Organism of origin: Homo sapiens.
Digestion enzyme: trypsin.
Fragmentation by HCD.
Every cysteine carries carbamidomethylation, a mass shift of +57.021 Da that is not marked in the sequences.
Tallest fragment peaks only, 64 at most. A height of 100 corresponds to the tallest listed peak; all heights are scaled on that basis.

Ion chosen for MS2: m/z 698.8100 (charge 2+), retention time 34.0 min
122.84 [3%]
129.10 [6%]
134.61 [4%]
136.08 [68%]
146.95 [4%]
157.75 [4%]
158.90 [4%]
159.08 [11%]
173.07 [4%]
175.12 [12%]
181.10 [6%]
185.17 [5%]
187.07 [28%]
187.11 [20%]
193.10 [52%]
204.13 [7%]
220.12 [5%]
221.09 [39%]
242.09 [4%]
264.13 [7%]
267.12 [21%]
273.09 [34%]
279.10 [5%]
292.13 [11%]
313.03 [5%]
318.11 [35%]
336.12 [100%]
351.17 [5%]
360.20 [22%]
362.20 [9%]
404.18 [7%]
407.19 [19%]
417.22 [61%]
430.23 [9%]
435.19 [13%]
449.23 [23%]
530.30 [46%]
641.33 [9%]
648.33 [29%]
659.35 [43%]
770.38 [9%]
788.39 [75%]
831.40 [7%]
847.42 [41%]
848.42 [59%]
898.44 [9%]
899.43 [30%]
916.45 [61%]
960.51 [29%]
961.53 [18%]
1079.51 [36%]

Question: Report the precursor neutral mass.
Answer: Applying (m/z − 1.00728) × 2 yields 1395.605 Da.

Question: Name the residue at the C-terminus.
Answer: R (arginine).

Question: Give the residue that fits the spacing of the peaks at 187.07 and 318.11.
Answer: The residue mass of methionine (M) is 131.04, which matches the gap of 131.04.

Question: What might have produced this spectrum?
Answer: DAMYQEELGGQR
Reliability: 99%

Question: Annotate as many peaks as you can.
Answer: y1+ 175.12, y3+ 360.20, y4+ 417.22, y5+ 530.30, y6+ 659.35, y7+ 788.39, y8+ 916.45, y9+ 1079.51, b2+ 187.07, b3+ 318.11, y6-H2O+ 641.33, y7-H2O+ 770.38, y8-H2O+ 898.44, y8-NH3+ 899.43, a2+ 159.08, internal YQ-CO 264.13, internal YQ 292.13, immonium Y 136.08

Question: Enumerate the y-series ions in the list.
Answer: y1, y3, y4, y5, y6, y7, y8 and y9.